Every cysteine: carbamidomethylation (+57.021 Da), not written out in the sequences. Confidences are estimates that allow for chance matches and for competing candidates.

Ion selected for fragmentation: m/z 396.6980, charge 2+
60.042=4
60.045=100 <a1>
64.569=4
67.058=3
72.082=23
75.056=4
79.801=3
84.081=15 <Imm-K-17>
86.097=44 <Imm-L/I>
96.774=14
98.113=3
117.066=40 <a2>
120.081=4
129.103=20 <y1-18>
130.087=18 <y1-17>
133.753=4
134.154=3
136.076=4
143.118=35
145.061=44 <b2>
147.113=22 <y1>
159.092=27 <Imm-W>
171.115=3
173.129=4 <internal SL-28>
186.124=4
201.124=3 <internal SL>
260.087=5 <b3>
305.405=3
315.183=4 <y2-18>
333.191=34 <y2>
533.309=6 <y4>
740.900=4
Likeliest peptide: SGDSLWK
Est. probability: 95%
Precursor error: +0.1 ppm | Explained intensity: 76% | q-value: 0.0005 | Residues the ladder does not order: S1-G2, S4-L5

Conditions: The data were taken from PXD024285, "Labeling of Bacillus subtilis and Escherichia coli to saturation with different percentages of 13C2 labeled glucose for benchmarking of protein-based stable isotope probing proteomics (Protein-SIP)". The study's record names Escherichia coli and Bacillus subtilis subsp. subtilis 6051-HGW. Benchmark for protein-based stable isotope probing: Escherichia coli and Bacillus subtilis pure cultures were grown to saturation labeling with glucose in which 0 to 10% was replaced by single-carbon labeled 13C2 glucose (eight levels, triplicate cultures). Proteomes were measured to test algorithms estimating 13C content of peptides. Digestion: trypsin. Spectra from Q Exactive Plus, fragmentation method HCD.